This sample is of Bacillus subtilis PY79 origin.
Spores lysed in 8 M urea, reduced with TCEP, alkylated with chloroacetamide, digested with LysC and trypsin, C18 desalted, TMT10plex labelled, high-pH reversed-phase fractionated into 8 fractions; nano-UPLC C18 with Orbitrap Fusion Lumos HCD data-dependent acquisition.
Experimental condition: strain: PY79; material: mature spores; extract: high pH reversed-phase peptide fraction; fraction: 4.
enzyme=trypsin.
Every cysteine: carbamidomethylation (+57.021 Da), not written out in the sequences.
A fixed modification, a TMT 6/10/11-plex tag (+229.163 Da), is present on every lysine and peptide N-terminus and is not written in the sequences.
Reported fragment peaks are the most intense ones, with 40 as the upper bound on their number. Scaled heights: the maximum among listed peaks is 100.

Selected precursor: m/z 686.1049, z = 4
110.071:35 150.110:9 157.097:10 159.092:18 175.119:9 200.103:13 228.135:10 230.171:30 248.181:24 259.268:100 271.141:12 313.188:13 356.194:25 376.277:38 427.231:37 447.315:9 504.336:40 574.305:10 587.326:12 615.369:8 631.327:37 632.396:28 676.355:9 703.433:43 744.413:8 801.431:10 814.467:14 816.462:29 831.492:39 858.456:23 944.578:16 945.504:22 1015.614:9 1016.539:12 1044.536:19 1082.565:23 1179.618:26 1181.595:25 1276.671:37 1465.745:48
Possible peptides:
- ADSAGIGGWHIGNPPHEGTQEILR (prob. 0.99)
Chemical formula: C117[13C]4H186N35[15N]O37
Mass error: +0.8 ppm
Bond coverage: 14 of 23
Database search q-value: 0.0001
Protein match: Low molecular weight protein-tyrosine-phosphatase YfkJ (yfkJ, O35016)
Location: 37-60
Protein's organism: Bacillus subtilis
Neutral mass: 2740.390 Da
Ions assigned: y1 175.119 | y7 816.462 | y8 945.504 | y9 1082.565 | y10 1179.618 | y11 1276.671 | b4 574.305 | b5 631.327 | b6 744.413 | b7 801.431 | b8 858.456 | b9 1044.536 | b10 1181.595 | b12(2+) 676.355 | b13 1465.745 | a9 1016.539 | int GIG 228.135 | imm(H) 110.071 | imm(W) 159.092 | tag ion 230.171